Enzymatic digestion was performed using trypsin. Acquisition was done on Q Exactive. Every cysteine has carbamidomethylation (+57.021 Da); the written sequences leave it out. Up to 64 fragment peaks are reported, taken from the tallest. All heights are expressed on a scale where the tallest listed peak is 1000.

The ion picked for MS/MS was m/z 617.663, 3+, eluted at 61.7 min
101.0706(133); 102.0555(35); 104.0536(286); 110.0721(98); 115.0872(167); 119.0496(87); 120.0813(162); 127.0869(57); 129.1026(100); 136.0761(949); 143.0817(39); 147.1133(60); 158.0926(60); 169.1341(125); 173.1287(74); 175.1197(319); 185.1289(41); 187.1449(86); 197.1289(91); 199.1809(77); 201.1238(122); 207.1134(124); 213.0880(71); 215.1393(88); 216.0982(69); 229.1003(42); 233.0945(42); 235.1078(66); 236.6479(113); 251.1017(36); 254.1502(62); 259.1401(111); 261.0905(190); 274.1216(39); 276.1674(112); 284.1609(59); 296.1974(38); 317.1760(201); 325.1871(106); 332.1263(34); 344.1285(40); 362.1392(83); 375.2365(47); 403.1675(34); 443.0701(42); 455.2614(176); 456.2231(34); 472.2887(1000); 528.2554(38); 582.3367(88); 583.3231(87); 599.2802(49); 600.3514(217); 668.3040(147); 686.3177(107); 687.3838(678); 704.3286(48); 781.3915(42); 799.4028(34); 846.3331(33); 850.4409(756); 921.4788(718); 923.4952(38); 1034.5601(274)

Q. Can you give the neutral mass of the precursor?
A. The value is 1849.967 Da, the product of (m/z − 1.00728) and 3.

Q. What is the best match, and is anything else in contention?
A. AAMETLSIIAYSQPVTR, near certain

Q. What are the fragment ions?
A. 175.12 y1 | 276.17 y2 | 375.24 y3 | 472.29 y4 | 236.65 y4++ | 600.35 y5 | 687.38 y6 | 850.44 y7 | 921.48 y8 | 1034.56 y9 | 143.08 b2 | 274.12 b3 | 403.17 b4 | 704.33 b7 | 158.09 y1-NH3 | 259.14 y2-NH3 | 455.26 y4-NH3 | 582.34 y5-H2O | 583.32 y5-NH3 | 599.28 b6-H2O | 686.32 b7-H2O | 799.40 b8-H2O | 115.09 a2 | 169.13 int. PV-CO | 173.13 int. LS-CO | 185.13 int. IA | 187.14 int. TL-CO | 197.13 int. PV | 201.12 int. LS | 207.11 int. AY-CO | 215.14 int. TL | 216.10 int. SQ | 233.09 int. ME-CO | 235.11 int. AY | 251.10 int. YS | 261.09 int. ME | 325.19 int. QPV | 332.13 int. AME | 344.13 int. MET-H2O | 362.14 int. MET | 101.07 Q immonium | 102.06 E immonium | 104.05 M immonium | 136.08 Y immonium

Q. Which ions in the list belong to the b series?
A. b2, b3, b4 and b7.

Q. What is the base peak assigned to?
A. Ion: y4. m/z: 472.2887. Corresponds to the last 4 residues (PVTR), charge 1+.

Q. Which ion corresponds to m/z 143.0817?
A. You are looking at b2 at m/z 143.0817, which corresponds to the first 2 residues (AA), charge 1+.